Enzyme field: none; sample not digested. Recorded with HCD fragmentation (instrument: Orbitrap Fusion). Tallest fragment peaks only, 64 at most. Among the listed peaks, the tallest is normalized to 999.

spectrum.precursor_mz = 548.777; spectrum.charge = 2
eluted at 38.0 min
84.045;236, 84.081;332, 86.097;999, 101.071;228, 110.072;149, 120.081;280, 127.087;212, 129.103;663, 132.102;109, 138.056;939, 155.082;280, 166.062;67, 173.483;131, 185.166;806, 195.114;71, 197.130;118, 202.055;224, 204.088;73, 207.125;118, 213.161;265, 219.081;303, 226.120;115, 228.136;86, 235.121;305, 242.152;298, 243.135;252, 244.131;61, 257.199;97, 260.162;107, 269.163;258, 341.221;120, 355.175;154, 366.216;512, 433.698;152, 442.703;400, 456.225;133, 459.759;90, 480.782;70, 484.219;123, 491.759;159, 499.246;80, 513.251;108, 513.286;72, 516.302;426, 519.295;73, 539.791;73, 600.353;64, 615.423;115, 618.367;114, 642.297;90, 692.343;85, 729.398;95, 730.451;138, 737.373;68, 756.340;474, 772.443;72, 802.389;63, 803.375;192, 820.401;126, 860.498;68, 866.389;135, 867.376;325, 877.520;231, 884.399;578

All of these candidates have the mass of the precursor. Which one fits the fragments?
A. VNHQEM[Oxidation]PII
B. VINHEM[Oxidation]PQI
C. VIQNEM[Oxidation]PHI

Candidate C.

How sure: very high, 99%
Marked peaks:
86.097  L/I immonium
185.166  a(2)+
884.399  y(7)+
366.216  y(3)+
756.340  y(6)+
442.703  y(7)++
867.376  y(7)-NH3+
213.161  b(2)+
269.163  y(2)+
84.045  E-H2O immonium
101.071  Q immonium
433.698  y(7)-H2O++
110.072  H immonium
866.389  y(7)-H2O+
820.401  y(7)-CH4SO+
341.221  b(3)+
132.102  y(1)+
513.251  y(4)+
642.297  y(5)+
692.343  y(6)-CH4SO+
499.246  y(8)++
Probably co-isolated: AM[Oxidation]FDKKVQL, charge 2, m/z 548.30; its peaks: b(2)+ 219.081, y(2)+ 260.162, y(5)+ 615.423, y(6)+ 730.451, b(6)+ 737.373, y(7)+ 877.520